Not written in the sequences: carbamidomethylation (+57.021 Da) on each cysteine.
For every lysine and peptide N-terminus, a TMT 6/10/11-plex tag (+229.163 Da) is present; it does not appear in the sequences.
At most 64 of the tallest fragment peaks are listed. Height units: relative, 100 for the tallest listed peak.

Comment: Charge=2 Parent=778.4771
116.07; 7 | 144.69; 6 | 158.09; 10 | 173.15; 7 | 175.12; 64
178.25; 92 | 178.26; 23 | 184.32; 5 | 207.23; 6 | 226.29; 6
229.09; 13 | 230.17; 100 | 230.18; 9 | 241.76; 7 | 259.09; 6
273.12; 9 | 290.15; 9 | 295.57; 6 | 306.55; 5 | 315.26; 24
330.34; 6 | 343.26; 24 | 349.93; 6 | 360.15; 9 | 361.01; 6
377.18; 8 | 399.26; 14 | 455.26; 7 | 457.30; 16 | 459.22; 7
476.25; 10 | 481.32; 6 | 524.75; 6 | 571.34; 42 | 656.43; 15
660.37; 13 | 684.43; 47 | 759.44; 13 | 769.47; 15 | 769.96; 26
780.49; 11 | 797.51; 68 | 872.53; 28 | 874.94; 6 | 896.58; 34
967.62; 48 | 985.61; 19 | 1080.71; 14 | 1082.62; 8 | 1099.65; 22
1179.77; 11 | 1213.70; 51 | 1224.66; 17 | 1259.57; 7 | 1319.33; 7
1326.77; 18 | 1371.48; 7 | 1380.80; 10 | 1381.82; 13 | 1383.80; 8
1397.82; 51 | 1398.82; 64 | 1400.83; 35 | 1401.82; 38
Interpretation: INNLLVAIVSDR
P(correct): 0.99
Modified residues: only the fixed ones
Matched intensity: 61%
Backbone bonds with an ion: 11 of 11
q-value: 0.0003
Source protein: Band 7 protein (Dhaf_0786, B8FWW4)
Location: 257-268
Species: Desulfitobacterium hafniense
Measured neutral mass: 1554.940 Da
Termini: one end was not made by the enzyme
Residues the ladder does not order: none
Peak labels: y1-NH3 (158.09) | y1 (175.12) | internal NN (229.09) | tag ion (230.17) | y2-NH3 (273.12) | y2 (290.15) | a1 (315.26) | b1 (343.26) | y3-NH3 (360.15) | y3 (377.18) | internal NNLL (455.26) | b2 (457.30) | y4-NH3 (459.22) | y4 (476.25) | b3 (571.34) | a4 (656.43) | y6 (660.37) | b4 (684.43) | y7 (759.44) | parent-H2O^2 (769.47) | parent-NH3^2 (769.96) | b5-NH3 (780.49) | b5 (797.51) | y8 (872.53) | b6 (896.58) | b7 (967.62) | y9 (985.61) | b8 (1080.71) | y10-NH3 (1082.62) | y10 (1099.65) | b9 (1179.77) | y11 (1213.70)

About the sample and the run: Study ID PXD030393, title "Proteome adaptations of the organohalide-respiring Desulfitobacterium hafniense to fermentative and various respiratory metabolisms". Sampled organism(s): Desulfitobacterium hafniense DCB-2. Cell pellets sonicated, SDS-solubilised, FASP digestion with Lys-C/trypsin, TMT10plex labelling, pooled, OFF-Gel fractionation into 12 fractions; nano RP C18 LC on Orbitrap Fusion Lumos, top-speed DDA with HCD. The proteins underwent trypsin digestion. How were the spectra acquired? On Orbitrap Fusion Lumos, using HCD.